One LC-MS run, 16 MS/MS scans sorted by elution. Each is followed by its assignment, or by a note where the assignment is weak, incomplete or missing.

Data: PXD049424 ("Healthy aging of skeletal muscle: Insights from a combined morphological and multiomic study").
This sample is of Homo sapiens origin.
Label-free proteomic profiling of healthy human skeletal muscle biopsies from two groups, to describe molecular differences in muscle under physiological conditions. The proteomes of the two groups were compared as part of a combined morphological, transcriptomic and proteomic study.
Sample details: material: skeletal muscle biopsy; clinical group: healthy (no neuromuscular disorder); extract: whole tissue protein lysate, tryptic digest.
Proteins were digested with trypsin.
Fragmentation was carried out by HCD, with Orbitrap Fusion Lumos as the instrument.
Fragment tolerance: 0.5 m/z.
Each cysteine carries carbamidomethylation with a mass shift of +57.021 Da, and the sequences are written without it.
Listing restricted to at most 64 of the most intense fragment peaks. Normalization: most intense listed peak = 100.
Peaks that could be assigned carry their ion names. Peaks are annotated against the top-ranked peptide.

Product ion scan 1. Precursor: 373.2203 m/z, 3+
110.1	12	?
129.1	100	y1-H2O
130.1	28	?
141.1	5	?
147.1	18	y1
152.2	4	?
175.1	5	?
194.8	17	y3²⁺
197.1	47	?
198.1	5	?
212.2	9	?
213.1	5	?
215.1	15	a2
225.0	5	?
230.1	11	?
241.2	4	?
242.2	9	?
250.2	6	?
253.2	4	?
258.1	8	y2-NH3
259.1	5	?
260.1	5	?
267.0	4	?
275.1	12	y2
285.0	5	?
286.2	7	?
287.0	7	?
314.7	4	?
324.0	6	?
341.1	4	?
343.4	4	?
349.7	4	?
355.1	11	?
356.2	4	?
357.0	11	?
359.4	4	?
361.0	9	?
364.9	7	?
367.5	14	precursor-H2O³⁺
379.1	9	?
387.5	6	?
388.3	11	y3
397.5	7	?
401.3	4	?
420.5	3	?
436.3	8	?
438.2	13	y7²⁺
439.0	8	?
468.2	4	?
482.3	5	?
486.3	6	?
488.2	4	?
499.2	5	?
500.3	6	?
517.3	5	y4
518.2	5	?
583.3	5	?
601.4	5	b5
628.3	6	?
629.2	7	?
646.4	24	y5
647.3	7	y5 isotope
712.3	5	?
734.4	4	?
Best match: ELTKEELKK
Confidence: 99%
Next best: none
Mods: none; Explained intensity: 41%; From protein: Isoform 3 of Aspartyl/asparaginyl beta-hydroxylase (ASPH, Q12797-3); Protein positions: 110-118

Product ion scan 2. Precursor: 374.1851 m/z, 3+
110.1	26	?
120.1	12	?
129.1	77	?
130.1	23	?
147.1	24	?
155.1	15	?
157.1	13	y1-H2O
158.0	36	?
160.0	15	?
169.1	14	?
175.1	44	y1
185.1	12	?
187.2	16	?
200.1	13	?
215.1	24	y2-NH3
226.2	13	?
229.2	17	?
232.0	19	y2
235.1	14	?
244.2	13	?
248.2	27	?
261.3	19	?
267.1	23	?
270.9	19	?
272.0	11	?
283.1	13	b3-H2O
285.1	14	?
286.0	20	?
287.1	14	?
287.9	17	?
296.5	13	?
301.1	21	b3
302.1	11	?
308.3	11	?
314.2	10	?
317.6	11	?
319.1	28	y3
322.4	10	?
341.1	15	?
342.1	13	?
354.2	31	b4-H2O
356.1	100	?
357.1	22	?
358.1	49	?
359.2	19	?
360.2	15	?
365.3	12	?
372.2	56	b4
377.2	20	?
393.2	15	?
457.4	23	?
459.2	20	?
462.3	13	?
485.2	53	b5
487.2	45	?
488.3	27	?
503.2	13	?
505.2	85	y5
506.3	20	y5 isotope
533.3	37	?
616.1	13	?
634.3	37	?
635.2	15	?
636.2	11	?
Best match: GDKAIMEGSGR
Confidence: 99%
Next best: none
Mods: none; Explained intensity: 27%; From protein: Myosin-binding protein C, slow-type (MYBPC1, Q00872); Protein positions: 562-572

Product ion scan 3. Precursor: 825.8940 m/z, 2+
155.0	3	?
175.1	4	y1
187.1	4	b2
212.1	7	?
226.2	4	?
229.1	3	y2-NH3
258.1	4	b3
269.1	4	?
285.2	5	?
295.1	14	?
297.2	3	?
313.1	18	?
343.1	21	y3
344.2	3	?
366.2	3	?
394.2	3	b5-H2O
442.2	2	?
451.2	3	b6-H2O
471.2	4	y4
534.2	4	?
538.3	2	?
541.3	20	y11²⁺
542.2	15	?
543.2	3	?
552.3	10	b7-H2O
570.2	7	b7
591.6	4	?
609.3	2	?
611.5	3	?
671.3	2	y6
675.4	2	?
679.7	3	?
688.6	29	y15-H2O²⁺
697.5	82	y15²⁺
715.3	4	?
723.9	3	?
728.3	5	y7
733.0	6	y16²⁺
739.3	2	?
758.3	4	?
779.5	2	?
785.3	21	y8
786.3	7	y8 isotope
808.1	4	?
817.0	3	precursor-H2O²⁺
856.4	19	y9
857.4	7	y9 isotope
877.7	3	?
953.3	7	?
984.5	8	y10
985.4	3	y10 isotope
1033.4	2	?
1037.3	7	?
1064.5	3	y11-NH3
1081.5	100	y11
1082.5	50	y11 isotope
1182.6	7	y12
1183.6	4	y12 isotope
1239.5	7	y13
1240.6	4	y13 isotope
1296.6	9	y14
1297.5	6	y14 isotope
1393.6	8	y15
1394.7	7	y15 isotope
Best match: EGAPGGTPQAGGEAQPAR
Confidence: 99%
Next best: none
Mods: none; Explained intensity: 77%; From protein: Ryanodine receptor 1 (RYR1, P21817); Protein positions: 1354-1371

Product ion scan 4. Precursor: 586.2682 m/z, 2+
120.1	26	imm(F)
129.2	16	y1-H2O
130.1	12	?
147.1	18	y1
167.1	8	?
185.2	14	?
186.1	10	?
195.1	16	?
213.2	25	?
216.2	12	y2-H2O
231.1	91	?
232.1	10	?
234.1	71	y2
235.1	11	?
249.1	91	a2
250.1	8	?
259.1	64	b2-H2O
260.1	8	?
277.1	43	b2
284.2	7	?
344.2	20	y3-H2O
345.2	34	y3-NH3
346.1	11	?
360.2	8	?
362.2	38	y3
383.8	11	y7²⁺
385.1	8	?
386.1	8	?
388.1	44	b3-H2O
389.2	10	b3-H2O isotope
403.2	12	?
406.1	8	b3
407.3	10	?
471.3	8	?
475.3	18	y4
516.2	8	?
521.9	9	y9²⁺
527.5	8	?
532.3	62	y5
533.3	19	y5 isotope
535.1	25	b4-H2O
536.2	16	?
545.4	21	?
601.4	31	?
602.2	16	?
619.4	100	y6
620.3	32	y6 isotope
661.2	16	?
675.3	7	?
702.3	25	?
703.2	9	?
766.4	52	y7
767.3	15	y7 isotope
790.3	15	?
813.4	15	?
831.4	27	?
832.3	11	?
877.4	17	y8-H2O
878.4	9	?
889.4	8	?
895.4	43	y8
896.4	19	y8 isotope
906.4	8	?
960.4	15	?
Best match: EFEM(ox)SGLQSK
Confidence: 99%
Next best: none
Mods: oxidation on M4; Explained intensity: 62%; From protein: Myosin-1 (MYH1, P12882); Protein positions: 1088-1097

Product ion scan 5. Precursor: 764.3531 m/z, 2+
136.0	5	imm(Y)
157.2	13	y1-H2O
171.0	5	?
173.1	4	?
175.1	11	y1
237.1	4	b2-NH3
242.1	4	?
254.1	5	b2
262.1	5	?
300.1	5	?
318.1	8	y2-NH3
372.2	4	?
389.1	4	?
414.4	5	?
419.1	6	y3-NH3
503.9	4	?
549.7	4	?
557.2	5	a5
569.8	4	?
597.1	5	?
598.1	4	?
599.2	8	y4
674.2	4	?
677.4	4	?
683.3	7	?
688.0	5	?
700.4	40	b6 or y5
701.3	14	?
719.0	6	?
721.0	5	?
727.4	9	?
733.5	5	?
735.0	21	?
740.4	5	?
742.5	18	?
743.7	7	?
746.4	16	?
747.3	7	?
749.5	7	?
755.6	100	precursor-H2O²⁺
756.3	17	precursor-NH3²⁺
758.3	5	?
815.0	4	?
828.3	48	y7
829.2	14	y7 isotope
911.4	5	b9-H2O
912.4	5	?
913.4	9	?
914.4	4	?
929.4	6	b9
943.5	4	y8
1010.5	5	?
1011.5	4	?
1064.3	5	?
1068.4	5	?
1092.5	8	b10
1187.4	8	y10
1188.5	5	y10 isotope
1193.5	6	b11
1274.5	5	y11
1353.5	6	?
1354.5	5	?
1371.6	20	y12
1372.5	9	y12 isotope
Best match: RPSPFDAGTYTCR
Confidence: 99%
Next best: none
Mods: only the fixed ones; Explained intensity: 59%; From protein: Myosin-binding protein C, fast-type (MYBPC2, Q14324); Protein positions: 1109-1121

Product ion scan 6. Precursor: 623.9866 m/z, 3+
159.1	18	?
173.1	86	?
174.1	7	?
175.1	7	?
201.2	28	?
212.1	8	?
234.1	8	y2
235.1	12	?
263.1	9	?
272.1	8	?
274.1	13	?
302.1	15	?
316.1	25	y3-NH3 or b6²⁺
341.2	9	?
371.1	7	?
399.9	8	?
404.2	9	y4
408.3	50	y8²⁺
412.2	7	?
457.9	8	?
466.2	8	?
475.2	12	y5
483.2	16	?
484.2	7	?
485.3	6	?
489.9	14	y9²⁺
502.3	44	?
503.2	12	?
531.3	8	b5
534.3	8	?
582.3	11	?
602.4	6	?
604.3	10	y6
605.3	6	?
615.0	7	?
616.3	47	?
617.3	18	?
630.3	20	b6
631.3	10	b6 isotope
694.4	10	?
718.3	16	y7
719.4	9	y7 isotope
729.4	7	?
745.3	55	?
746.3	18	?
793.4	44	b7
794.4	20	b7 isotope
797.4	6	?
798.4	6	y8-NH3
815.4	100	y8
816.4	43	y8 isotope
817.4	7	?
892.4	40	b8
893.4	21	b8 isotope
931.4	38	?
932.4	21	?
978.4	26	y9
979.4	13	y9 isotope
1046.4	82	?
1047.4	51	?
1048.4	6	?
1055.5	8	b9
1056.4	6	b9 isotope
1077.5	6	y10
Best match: MKDGVVYVYPNEAAVSK
Confidence: 99%
Next best: none
Mods: none; Explained intensity: 41%; From protein: AMP deaminase 1 (AMPD1, P23109); Protein positions: 210-226

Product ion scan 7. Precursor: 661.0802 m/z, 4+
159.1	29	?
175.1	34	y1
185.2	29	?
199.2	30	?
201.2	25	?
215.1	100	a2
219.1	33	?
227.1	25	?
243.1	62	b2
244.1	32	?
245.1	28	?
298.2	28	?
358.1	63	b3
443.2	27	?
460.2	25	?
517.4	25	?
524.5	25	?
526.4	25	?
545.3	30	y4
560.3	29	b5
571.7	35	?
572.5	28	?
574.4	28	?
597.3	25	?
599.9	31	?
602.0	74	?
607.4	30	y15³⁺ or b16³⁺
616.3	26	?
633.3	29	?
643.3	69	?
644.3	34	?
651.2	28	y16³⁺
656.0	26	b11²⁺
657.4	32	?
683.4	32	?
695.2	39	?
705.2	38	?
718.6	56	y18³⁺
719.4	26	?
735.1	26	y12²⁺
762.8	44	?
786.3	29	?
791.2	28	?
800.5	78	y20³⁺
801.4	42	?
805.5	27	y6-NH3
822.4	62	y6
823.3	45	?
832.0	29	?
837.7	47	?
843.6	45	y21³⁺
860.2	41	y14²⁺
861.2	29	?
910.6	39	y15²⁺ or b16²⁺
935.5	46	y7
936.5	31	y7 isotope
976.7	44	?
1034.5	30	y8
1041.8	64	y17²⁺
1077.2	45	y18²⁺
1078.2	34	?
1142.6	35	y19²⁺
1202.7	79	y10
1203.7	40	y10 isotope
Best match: IEDMAMMTHLHEPAVLYNLKER
Confidence: 99%
Next best: none
Mods: none; Explained intensity: 47%

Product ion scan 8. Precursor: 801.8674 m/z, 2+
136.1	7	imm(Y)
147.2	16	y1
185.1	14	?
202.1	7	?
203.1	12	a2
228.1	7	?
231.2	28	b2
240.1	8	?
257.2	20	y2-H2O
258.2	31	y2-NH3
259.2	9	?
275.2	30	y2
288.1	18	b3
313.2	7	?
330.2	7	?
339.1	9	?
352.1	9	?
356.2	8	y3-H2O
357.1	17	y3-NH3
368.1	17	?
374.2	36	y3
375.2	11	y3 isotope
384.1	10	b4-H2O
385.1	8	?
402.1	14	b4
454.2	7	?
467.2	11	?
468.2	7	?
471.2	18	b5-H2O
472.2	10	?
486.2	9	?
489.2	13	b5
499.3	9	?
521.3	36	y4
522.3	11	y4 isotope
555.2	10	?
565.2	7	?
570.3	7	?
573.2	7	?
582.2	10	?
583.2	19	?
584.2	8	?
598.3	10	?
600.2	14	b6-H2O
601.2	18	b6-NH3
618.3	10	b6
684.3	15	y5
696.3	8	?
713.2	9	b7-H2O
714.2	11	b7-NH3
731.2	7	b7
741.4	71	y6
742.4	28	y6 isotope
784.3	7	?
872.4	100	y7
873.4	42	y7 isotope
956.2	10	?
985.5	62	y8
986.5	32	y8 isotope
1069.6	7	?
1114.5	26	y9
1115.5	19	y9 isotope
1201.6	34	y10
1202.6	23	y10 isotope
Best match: DDGNSEIMGYFVQK
Confidence: 90%
Next best: none
Mods: none; Explained intensity: 76%; From protein: Myosin-binding protein C, fast-type (MYBPC2, Q14324); Protein positions: 958-971

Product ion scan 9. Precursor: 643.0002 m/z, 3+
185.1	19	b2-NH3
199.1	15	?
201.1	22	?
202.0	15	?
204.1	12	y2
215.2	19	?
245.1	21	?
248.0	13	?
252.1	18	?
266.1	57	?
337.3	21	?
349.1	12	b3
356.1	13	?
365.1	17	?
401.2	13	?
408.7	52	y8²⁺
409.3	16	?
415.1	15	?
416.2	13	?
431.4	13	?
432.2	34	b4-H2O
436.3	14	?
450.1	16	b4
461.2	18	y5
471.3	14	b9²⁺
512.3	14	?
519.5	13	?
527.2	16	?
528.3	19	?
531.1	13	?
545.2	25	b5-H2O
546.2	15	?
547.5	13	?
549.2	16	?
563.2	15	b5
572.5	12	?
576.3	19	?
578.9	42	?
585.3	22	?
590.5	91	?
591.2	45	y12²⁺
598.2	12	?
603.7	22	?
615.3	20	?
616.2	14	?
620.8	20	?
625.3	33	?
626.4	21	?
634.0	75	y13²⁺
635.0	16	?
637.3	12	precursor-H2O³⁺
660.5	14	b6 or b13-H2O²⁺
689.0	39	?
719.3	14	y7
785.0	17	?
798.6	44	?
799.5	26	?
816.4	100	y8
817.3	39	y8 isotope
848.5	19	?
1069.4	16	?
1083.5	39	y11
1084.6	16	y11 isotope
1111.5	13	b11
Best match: NSFTIPSPPGIPEEVGTGK
Confidence: 99%
Next best: none
Mods: none; Explained intensity: 38%; From protein: Titin (TTN, Q8WZ42); Protein positions: 30162-30180

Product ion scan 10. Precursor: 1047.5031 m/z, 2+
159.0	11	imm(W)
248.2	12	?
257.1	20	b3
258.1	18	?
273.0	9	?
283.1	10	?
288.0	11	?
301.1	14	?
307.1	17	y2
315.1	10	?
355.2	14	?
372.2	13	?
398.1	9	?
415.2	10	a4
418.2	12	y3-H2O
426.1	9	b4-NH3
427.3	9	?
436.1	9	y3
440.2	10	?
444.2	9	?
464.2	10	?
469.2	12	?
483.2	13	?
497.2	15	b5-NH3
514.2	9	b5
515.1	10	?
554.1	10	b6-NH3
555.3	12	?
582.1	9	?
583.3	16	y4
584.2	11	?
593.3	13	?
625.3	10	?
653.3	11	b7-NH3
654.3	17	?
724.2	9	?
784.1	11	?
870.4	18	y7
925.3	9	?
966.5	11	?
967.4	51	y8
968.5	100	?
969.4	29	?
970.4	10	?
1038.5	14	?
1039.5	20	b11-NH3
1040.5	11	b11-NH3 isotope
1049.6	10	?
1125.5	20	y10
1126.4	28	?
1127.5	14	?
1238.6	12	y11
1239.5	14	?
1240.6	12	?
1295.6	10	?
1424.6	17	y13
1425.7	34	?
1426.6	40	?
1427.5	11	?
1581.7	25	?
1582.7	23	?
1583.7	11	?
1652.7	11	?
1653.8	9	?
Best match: AANWAGVGELSAPSSLFECK
Confidence: 99%
Next best: none
Mods: only the fixed ones; Explained intensity: 30%; From protein: Myomesin-3 (MYOM3, Q5VTT5); Protein positions: 776-795

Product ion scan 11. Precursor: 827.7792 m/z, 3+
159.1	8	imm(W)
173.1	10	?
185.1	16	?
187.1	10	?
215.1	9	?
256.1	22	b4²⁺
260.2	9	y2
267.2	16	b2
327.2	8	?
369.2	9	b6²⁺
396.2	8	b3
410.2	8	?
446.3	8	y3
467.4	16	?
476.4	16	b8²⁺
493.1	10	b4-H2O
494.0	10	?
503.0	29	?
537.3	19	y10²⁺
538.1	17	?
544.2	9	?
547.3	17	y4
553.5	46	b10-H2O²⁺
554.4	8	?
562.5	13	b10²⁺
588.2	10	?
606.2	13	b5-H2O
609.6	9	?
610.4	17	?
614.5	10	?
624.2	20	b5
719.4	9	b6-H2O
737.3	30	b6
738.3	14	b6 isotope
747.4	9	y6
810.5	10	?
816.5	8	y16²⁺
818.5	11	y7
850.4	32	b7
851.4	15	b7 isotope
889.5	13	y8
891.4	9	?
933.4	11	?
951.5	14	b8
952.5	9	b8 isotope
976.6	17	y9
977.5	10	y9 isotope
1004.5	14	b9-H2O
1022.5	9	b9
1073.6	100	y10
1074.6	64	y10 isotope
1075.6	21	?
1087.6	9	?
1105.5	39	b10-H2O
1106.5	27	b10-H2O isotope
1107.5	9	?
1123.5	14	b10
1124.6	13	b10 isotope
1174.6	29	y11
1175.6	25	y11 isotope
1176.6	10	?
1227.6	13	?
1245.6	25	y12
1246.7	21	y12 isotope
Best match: EHEDIILTATLATPSAATVTWLK
Confidence: 99%
Next best: none
Mods: none; Explained intensity: 74%; From protein: Obscurin (OBSCN, Q5VST9); Protein positions: 1732-1754

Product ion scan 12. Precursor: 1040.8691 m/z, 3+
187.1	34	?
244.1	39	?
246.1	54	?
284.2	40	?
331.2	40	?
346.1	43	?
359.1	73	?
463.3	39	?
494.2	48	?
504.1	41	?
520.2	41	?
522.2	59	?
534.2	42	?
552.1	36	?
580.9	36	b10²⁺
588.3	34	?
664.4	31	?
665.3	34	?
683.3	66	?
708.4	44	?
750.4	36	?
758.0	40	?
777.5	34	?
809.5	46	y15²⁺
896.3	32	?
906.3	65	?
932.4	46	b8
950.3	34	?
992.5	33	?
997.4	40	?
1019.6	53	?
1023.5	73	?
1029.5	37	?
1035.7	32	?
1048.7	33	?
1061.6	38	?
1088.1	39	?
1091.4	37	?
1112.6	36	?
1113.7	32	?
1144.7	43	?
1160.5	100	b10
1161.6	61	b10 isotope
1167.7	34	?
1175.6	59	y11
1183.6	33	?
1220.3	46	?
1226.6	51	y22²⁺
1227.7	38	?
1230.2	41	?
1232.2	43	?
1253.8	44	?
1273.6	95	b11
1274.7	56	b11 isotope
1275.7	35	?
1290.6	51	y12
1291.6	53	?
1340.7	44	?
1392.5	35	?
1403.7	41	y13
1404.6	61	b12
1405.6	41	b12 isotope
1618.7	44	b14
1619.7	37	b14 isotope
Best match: KVLETVFDEVIMVDVLDSGDSAHLTLM(ox)K
Confidence: 90%
Next best: none
Mods: oxidation on M27; Explained intensity: 29%; From protein: Glycogenin-1 (GYG1, P46976); Protein positions: 49-76

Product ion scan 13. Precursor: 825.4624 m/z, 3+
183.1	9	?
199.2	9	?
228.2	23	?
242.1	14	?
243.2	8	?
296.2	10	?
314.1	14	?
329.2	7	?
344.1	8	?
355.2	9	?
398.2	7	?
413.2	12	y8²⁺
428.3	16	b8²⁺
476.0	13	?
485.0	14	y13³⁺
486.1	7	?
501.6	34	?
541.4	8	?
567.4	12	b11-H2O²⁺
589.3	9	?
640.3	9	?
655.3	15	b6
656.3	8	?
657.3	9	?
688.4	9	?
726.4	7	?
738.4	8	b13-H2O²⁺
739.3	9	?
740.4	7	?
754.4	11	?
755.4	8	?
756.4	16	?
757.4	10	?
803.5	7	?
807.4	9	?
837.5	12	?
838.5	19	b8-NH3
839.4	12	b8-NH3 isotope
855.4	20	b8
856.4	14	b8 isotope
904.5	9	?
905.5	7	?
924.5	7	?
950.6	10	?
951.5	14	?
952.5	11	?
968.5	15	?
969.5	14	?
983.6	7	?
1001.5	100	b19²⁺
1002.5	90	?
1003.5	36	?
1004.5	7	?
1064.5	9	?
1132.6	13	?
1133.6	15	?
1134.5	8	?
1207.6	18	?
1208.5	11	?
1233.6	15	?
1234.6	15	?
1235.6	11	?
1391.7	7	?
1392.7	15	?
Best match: VLQASREAPAQRWVGVVGPQGLR
Confidence: 90%
Next best: none
Mods: none; Explained intensity: 26%; From protein: Protein FAM178B (FAM178B, Q8IXR5); Protein positions: 122-144

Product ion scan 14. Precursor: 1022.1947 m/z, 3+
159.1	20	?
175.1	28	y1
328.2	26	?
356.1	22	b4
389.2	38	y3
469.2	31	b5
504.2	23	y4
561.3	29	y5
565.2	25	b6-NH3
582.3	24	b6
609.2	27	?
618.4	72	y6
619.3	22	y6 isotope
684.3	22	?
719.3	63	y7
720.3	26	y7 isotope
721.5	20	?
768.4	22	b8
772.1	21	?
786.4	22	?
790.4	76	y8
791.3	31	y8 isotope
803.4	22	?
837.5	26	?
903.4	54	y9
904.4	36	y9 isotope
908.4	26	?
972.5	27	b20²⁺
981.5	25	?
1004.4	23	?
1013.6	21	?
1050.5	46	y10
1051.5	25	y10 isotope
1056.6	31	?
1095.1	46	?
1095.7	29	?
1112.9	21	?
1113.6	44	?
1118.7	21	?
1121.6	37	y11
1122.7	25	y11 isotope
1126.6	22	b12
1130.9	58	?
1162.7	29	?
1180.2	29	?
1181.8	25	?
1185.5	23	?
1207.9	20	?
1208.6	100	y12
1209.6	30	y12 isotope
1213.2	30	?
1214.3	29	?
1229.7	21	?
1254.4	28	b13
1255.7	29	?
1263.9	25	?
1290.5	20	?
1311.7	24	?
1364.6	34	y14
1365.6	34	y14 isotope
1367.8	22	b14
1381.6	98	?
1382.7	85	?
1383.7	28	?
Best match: AGNILLGEDGSVQIADFGVSAFLATGGDITR
Confidence: 99%
Next best: none
Mods: none; Explained intensity: 50%; From protein: Serine/threonine-protein kinase OSR1 (OXSR1, O95747); Protein positions: 149-179

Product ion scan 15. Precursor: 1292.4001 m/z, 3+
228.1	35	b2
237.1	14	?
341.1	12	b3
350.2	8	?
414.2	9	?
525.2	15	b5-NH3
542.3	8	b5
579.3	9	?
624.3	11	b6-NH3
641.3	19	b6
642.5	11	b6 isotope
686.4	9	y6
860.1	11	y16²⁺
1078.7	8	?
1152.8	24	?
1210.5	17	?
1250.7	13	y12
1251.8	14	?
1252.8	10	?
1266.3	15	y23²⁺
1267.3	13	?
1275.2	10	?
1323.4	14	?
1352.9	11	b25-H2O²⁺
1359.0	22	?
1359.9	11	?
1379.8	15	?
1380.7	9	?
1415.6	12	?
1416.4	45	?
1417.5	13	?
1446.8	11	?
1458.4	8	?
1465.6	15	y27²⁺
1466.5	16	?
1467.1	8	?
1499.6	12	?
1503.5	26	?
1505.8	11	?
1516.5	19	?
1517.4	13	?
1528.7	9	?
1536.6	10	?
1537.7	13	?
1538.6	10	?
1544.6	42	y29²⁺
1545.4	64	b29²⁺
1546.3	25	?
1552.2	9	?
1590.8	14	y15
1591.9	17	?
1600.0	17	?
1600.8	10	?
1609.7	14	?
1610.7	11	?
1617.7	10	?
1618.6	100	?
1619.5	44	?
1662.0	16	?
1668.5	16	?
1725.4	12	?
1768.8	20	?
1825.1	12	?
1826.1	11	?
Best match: VQLSNVFGTVDAILDVEIQDKPDKPTGPIVIEALLK
Confidence: 90%
Next best: none
Mods: none; Explained intensity: 28%; From protein: Titin (TTN, Q8WZ42); Protein positions: 31629-31664

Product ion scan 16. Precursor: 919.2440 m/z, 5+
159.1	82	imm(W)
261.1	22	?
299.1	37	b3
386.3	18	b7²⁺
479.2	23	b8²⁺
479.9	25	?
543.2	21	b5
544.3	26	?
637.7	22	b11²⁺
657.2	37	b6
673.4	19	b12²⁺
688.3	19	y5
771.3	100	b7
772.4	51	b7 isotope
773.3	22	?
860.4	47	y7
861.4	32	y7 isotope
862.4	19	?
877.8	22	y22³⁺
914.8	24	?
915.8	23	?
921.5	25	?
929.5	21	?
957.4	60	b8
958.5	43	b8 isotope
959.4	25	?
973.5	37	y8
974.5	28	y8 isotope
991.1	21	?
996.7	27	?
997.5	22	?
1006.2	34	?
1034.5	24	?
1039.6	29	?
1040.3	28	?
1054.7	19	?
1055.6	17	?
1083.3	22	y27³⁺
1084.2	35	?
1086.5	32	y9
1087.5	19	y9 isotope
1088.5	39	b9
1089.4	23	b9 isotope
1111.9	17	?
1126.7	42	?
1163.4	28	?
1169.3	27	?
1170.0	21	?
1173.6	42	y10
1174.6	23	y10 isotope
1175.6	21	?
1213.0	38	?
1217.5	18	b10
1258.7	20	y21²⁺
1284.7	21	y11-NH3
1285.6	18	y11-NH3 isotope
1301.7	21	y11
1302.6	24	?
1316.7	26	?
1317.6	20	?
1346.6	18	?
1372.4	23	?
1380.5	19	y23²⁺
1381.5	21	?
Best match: RAAPFNNWMEGAMEDLQDM(ox)FIVHSIEEIQSLITAHEQFK
Confidence: 70%
Next best: RAAPFNNWMEGAM(ox)EDLQDMFIVHSIEEIQSLITAHEQFK, 30%
Localization is not certain.
From protein: Alpha-actinin-2 (ACTN2, P35609); Protein positions: 524-562